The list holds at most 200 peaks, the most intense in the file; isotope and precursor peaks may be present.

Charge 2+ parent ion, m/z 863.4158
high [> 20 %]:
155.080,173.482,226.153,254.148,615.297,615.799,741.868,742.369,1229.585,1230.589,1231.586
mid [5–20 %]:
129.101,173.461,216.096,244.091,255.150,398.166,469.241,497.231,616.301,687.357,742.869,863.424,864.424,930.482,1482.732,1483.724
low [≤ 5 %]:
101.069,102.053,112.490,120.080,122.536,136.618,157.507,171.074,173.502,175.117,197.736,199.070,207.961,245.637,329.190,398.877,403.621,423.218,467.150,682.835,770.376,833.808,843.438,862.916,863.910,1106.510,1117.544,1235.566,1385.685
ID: [Carbamidomethyl]-GEPGVP[Oxidation]GESGVAGVMGPR
Estimated confidence: 0.40
Also possible: something else, 0.60
Measured neutral mass: 1724.817 Da
Marked peaks:
  102.053 imm. E
  155.080 PG internal
  171.074 P[Oxidation]G internal
  175.117 y1
  216.096 a2
  244.091 b2
  254.148 PGV internal
  255.150 PGV internal isotope
  329.190 y3
  398.166 b4
  497.231 b5
  615.297 y13^2
  615.799 y13^2 isotope
  616.301 y13^2 2nd isotope
  687.357 y7
  741.868 y16^2
  742.369 y16^2 isotope
  742.869 y16^2 2nd isotope
  843.438 y9
  930.482 y10
  1229.585 y13
  1230.589 y13 isotope
  1231.586 y13 2nd isotope
  1385.685 y15
  1482.732 y16
  1483.724 y16 isotope

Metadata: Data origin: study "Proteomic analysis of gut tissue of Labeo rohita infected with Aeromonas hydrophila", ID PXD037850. The sample material stems from Labeo rohita. Peptides were generated by digestion with trypsin. Spectra were acquired by HCD fragmentation; the instrument was Orbitrap Fusion.